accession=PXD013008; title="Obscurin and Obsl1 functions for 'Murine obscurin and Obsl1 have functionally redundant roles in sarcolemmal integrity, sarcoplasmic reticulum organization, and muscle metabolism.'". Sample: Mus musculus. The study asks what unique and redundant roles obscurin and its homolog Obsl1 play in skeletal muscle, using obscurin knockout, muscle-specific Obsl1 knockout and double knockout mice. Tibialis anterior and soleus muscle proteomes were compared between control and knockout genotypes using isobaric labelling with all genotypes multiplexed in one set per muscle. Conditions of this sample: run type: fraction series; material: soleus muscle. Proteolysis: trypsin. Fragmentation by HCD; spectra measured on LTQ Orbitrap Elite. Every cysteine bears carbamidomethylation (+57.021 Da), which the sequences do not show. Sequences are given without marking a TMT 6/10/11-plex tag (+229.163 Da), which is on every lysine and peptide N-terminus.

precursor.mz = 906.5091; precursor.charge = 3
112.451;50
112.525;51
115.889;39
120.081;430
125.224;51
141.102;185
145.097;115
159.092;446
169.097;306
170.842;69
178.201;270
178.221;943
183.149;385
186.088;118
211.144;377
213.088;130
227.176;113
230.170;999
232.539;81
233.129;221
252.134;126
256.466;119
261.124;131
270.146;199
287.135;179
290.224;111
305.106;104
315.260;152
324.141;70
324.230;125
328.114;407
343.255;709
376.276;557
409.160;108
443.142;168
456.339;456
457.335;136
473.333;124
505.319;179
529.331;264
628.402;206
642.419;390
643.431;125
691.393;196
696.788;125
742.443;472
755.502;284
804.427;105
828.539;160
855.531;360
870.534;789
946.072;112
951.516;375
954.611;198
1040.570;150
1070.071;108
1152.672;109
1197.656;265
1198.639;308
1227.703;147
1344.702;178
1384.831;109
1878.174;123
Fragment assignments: 376.276 (y1), 505.319 (y2), 691.393 (y3), 951.516 (y5), 343.255 (b1), 456.339 (b2), 642.419 (b3), 755.502 (b4), 870.534 (b5), 1344.702 (b9), 315.260 (a1), 324.230 (int PLL), 328.114 (int DPD), 443.142 (int DPDD), 120.081 (imm F), 159.092 (imm W), 230.170 (intact tag)
Sequence: IIWIDPDDFPLLVPYWEK
ID confidence: confident, 99%
Alternative assignments: none in contention
Modified residues: only the fixed ones; Chemical formula: C129[13C]8H199N23[15N]2O32; Monoisotopic mass: 2716.4922 Da; Mass error: +4.9 ppm; Explained intensity: 45%; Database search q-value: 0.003; Protein's organism: Mus musculus; Measured neutral mass: 2716.505 Da; Order taken from the database: P6-F9, P10-V13, P14-Y15